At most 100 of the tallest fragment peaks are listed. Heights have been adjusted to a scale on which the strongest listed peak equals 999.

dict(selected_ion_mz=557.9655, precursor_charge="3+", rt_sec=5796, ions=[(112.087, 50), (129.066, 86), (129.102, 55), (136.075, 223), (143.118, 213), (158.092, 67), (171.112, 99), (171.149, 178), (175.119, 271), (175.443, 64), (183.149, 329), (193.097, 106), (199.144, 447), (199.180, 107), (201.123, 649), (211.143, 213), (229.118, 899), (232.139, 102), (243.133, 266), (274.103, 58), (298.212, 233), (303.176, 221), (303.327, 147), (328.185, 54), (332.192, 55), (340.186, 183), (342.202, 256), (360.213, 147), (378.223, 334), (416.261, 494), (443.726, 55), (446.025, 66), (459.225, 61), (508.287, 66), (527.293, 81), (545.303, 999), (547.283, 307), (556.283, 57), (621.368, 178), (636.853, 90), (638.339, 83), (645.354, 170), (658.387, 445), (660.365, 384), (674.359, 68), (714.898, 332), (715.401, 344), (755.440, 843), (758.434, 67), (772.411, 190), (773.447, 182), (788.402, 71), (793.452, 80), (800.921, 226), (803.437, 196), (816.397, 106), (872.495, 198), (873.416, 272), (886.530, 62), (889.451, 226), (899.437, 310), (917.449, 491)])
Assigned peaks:
* 175.119 = y1
* 232.139 = y2
* 303.176 = y3
* 416.261 = y4
* 545.303 = y5
* 658.387 = y6
* 755.440 = y7
* 378.223 = y7^2
* 636.853 = y11^2
* 714.898 = y13^2
* 772.411 = y14^2
* 800.921 = y15^2
* 129.066 = b2
* 556.283 = b6
* 816.397 = b8
* 917.449 = b9
* 459.225 = b9^2
* 158.092 = y1-17
* 527.293 = y5-18
* 899.437 = b9-18
* 788.402 = a8
* 889.451 = a9
* 183.149 = int PL-28
* 211.143 = int PL
* 243.133 = int LE
* 340.186 = int PLE
* 112.087 = R-17 immonium
* 136.075 = Y immonium
* 715.401 = y13^2+i
Best hit: AGDGVRPYTPLELAGR
Chance of being right: 99%
Chemical formula: C73H118N22O23
Share of listed intensity explained: 55%
Precursor neutral mass: 1670.875 Da
Order not shown by the fragments: G4-V5, P7-Y8

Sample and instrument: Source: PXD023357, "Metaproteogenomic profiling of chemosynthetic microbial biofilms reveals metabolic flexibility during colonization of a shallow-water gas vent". Sample details: organism: microbial mat metagenome (Epsilon- and Gammaproteobacteria); material: filamentous microbial biofilm; setting: shallow-water marine gas vent, about 3 m depth; extract: total protein, Laemmli buffer and urea, in-gel trypsin digest; method: label-free nanoLC-MS/MS, C18, Q Exactive HF, data-dependent acquisition. Proteins were proteolysed with trypsin.